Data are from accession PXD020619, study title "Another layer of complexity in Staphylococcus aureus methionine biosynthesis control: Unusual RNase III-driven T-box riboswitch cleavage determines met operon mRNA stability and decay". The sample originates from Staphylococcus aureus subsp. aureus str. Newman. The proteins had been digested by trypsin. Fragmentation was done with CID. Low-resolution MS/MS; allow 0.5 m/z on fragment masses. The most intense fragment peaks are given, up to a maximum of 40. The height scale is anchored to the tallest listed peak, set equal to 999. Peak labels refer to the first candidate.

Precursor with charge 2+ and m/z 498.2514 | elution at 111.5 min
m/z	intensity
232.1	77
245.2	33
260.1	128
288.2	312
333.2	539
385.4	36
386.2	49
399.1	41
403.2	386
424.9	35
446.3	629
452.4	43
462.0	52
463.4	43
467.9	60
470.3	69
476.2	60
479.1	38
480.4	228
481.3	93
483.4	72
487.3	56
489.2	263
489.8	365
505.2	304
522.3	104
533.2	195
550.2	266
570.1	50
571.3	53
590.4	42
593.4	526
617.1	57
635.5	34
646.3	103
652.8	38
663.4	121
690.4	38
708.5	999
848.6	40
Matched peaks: no ion series assigned
Top hit: unidentified
Neutral mass: 994.488 Da